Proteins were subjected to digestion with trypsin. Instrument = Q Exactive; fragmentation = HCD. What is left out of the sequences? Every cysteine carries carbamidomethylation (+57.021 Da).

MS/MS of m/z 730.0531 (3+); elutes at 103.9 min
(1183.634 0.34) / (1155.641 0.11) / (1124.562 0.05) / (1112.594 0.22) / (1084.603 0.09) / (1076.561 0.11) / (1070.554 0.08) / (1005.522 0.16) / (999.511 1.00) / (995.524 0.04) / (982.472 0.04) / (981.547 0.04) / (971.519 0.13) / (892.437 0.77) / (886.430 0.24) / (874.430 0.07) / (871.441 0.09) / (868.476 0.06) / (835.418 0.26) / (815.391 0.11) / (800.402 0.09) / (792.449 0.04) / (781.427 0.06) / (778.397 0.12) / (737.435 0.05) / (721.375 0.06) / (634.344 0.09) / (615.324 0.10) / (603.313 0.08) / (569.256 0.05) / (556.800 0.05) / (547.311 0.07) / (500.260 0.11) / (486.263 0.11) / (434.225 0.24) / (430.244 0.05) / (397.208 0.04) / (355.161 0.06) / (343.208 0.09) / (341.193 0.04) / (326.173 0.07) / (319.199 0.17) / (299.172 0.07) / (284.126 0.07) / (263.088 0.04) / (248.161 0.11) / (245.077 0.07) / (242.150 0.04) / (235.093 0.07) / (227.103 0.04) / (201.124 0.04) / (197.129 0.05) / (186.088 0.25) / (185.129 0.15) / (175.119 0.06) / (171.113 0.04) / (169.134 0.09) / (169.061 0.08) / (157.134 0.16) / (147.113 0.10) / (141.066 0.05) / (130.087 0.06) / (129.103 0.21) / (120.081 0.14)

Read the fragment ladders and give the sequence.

Precursor (3+) at m/z 730.0531: neutral mass 2187.137 Da.

The y ions, taken from the C-terminus, build up from water plus a proton (19.018):
y1 147.113: +128.095 = K
y2 248.161: +101.048 = T
y3 319.199: +71.038 = A
y4 434.225: +115.026 = D
y5 547.311: +113.086 = L/I
y6 634.344: +87.033 = S
y7 721.375: +87.031 = S
y8 778.397: +57.022 = G
y9 835.418: +57.021 = G
y10 892.437: +57.019 = G
y11 1005.522: +113.085 = L/I
y12 1076.561: +71.039 = A
Beyond the last y ion, up to the whole peptide (MH+): 1111.58 = a gap (residues unknown)

Stepping through the b ions from the N-terminus, beginning from a proton (1.007):
b2 263.088: +262.081 = maybe D + F, or D + M(+15.99), or M + M; order not shown
b? 603.313: +340.225 = a gap (residues unknown)
b? 815.391: +212.078 = maybe D + P; order not shown
b? 886.430: +71.039 = A
b? 999.511: +113.081 = L/I
b? 1112.594: +113.083 = L/I
b? 1183.634: +71.040 = A

Result: <262.081><340.225><212.078>ALLALGGGSSLDATK, incomplete where a mass is shown. L stands for leucine or isoleucine, which have the same mass.

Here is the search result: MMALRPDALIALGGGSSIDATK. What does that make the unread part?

262.081 Da is MM, whose residues add up to 262.081.
340.225 Da is ALR, whose residues add up to 340.222.
212.078 Da is PD, whose residues add up to 212.080.
Total: 2187.139 Da calculated, 2187.137 Da from the precursor.

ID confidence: 99%
Ions assigned:
* 129.103 = y1-H2O
* 130.087 = y1-NH3
* 147.113 = y1
* 157.134 = int. AL-CO
* 171.113 = int. LG
* 185.129 = int. AL
* 201.124 = int. SI
* 235.093 = a2
* 242.150 = int. ALG
* 245.077 = b2-H2O
* 248.161 = y2
* 263.088 = b2
* 284.126 = int. PDA
* 299.172 = int. ALGG
* 319.199 = y3
* 397.208 = int. PDAL
* 434.225 = y4
* 500.260 = b9^2+
* 547.311 = y5
* 556.800 = b10^2+
* 603.313 = b5
* 634.344 = y6
* 721.375 = y7
* 778.397 = y8
* 815.391 = b7
* 835.418 = y9
* 874.430 = y10-H2O
* 886.430 = b8
* 892.437 = y10
* 971.519 = a9
* 999.511 = b9
* 1005.522 = y11
* 1076.561 = y12
* 1084.603 = a10
* 1112.594 = b10
* 1155.641 = a11
* 1183.634 = b11